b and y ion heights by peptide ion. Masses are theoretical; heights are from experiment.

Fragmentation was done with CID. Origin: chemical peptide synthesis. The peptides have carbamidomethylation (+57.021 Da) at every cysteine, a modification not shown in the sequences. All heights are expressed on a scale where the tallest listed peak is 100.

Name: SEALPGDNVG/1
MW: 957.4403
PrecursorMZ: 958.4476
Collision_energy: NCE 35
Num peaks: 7
401.20 1 b4
558.25 100 y6
670.30 4 b7
671.34 13 y7
742.37 4 y8
784.35 5 b8
883.42 34 b9

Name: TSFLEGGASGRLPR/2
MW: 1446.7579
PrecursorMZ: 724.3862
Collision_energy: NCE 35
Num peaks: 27
272.17 16 y2
336.16 11 b3
385.26 15 y3
407.24 3 y8^2+
435.75 100 y9^2+
449.24 5 b4
500.27 6 y10^2+
532.26 3 b11^2+
541.36 2 y4
556.81 8 y11^2+
578.28 4 b5
598.38 9 y5
630.35 11 y12^2+
635.30 2 b6
673.86 14 y13^2+
685.41 11 y6
692.33 8 b7
756.45 2 y7
763.36 2 b8
813.47 6 y8
850.39 18 b9
870.49 18 y9
999.53 10 y10
1063.52 20 b11
1112.62 3 y11
1176.60 17 b12
1273.65 9 b13

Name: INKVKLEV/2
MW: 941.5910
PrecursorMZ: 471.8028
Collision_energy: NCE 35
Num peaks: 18
228.13 32 b2
244.66 6 y4^2+
247.13 5 y2
294.19 1 y5^2+
348.74 4 b6^2+
356.23 21 b3
358.24 20 y6^2+
360.21 7 y3
413.26 98 b7^2+
415.26 100 y7^2+
455.30 30 b4
488.31 29 y4
583.39 12 b5
587.38 72 y5
696.48 16 b6
715.47 80 y6
825.52 23 b7
829.51 17 y7